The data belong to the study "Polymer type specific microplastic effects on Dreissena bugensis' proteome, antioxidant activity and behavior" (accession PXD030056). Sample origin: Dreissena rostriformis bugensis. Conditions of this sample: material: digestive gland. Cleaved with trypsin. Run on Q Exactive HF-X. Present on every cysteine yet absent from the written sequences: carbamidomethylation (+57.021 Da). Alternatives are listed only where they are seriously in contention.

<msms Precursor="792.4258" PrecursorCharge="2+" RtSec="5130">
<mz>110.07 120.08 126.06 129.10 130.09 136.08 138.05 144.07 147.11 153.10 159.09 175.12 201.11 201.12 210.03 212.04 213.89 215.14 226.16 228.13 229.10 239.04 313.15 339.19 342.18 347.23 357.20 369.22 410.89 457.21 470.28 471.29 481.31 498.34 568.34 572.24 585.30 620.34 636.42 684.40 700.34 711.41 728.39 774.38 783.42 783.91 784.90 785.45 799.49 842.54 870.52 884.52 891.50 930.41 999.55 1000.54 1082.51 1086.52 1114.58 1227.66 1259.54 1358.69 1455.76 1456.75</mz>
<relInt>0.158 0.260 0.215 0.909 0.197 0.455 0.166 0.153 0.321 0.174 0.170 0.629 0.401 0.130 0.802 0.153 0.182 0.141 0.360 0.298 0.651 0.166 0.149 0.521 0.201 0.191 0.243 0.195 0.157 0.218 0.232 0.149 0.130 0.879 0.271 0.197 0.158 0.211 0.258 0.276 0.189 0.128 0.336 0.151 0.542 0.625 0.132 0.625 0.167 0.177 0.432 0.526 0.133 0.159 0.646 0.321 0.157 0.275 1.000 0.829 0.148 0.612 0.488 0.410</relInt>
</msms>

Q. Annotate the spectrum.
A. 175.12 is y1 | 498.34 is y4 | 684.40 is y6 | 785.45 is y7 | 884.52 is y8 | 999.55 is y9 | 1114.58 is y10 | 1227.66 is y11 | 1358.69 is y12 | 1455.76 is y13 | 728.39 is y13++ | 226.16 is b2 | 357.20 is b3 | 470.28 is b4 | 585.30 is b5 | 700.34 is b6 | 1086.52 is b10 | 481.31 is y4-NH3 | 339.19 is b3-H2O | 783.42 is parent-H2O++ | 783.91 is parent-NH3++ | 201.11 is int PM-CO | 201.12 is int VT | 229.10 is int PM | 342.18 is int PMI | 457.21 is int PMID | 572.24 is int PMIDD

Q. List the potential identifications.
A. KPMIDDVTGEPLIR
Certainty: firm
Close rivals: none found